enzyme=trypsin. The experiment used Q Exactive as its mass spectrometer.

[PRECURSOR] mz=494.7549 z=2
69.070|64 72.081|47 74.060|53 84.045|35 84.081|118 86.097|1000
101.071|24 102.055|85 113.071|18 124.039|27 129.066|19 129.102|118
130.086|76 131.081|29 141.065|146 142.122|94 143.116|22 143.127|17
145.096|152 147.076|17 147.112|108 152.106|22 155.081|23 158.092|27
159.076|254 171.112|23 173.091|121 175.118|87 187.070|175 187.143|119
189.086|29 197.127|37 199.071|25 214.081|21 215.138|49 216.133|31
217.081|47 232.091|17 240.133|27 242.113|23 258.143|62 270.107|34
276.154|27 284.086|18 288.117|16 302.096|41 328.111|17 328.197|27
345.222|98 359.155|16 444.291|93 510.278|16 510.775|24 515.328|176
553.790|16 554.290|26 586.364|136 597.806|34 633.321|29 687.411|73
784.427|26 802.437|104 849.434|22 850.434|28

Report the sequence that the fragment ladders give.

For precursor m/z 494.7549 and charge 2+: neutral mass 987.495 Da.

The y ladder begins at 19.018 (water plus a proton) and is read from the C-terminus:
y1 175.118: +156.100 = R
y3 345.222: +170.104 = possibly A + V, or G + L/I
y4 444.291: +99.069 = V
y5 515.328: +71.037 = A
y6 586.364: +71.036 = A
y7 687.411: +101.047 = T
y8 802.437: +115.026 = D
What remains between the final y ion and the whole peptide (MH+)? 186.07 = possibly W, or A + D, or E + G

Take a proton (1.007) as the start and read the b series from the N-terminus:
b? 187.070: +186.063 = possibly W, or A + D, or E + G
b? 302.096: +115.026 = D

Putting the steps together: [186.063]DTAAV[170.104]R. This is not a full sequence.

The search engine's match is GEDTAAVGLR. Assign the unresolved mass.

- GE: calculated 186.064, observed 186.063
- GL: calculated 170.106, observed 170.104
Total: 987.499 Da calculated, 987.495 Da from the precursor.

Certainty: firm
Interpreted peaks: 72.08 = imm. V; 74.06 = imm. T; 84.05 = imm. E-18; 86.10 = imm. L/I; 102.06 = imm. E; 143.12 = internal-AV-28; 145.10 = internal-TA-28; 155.08 = internal-TA-18; 158.09 = y1-17; 159.08 = a2; 171.11 = internal-AV; 173.09 = internal-TA; 175.12 = y1; 187.07 = b2; 189.09 = internal-DT-28; 199.07 = internal-DT-18; 217.08 = internal-DT; 270.11 = internal-DTA-18; 284.09 = b3-18; 288.12 = internal-DTA; 302.10 = b3; 328.20 = y3-17; 345.22 = y3; 359.16 = internal-DTAA; 444.29 = y4; 515.33 = y5; 586.36 = y6; 687.41 = y7; 784.43 = y8-18; 802.44 = y8